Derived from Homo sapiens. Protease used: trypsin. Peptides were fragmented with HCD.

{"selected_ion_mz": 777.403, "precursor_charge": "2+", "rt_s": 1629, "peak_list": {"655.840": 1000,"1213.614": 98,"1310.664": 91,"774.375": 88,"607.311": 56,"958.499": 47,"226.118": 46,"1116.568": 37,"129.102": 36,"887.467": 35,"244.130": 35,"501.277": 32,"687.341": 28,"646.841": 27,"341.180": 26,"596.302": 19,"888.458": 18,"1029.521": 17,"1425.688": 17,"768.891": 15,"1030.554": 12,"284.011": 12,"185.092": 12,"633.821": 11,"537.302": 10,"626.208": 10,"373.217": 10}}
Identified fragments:
| m/z | ion |
|---|---|
| 373.217 | y3 +TPR |
| 501.277 | y5 +GA |
| 687.341 | y7 +GE |
| 774.375 | y8 +S |
| 887.467 | y9 +L |
| 958.499 | y10 +A |
| 1029.521 | y11 +A |
| 1116.568 | y12 +S |
| 1213.614 | y13 +P |
| 607.311 | y13^2 |
| 1310.664 | y14 +P |
| 655.840 | y14^2 |
| 1425.688 | y15 +D |
| 244.130 | b2 +KD |
| 341.180 | b3 +P |
| 596.302 | b6 +PSA |
| 646.841 | y14-18^2 |
| 226.118 | b2-18 |
| 768.891 | parent-17^2 |
| 185.092 | int(PS) |
| 537.302 | int(PPSAAL) |
Rank 1: KDPPSAALSGEGATPR
Confidence in the match: 99%
Competing matches: none close
Modified residues: none; Chemical formula: C65H108N20O24; Calculated monoisotopic mass: 1552.7845 Da; Protein: Period circadian protein homolog 1 (PER1, O15534); Position in protein: 679-694; Neutral mass: 1552.791 Da